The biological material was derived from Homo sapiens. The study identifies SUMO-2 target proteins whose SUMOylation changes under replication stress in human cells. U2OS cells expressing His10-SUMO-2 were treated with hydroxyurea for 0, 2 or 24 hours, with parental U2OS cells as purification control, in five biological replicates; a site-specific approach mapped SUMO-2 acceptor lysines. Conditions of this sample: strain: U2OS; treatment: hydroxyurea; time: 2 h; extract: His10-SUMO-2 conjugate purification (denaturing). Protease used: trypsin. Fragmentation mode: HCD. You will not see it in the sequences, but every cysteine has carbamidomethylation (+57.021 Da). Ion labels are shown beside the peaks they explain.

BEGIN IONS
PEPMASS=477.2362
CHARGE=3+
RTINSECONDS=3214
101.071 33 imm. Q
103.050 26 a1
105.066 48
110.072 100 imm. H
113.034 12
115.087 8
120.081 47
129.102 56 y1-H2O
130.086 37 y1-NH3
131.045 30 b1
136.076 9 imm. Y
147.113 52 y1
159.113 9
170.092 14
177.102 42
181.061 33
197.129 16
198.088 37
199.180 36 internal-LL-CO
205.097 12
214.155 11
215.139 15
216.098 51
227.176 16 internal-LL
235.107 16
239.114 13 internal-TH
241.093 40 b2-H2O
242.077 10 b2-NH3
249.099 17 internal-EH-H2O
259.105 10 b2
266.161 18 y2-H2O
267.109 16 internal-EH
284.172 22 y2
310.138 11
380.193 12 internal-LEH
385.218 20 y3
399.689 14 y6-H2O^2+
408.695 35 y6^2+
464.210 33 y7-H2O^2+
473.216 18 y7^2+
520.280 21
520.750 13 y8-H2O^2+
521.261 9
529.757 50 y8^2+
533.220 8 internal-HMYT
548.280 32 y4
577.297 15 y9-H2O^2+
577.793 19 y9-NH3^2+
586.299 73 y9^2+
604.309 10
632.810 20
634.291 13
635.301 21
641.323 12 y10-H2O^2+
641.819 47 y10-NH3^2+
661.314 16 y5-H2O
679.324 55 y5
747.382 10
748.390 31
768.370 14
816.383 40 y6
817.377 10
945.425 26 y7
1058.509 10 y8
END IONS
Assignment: (carb)-SQLLEHMYTHK
Estimated confidence: confident
Modifications: carbamylation on the N-terminus | Theoretical neutral mass: 1428.6820 Da | Bond coverage: 10 of 10 | Neutral mass: 1428.687 Da | Order not shown by the fragments: none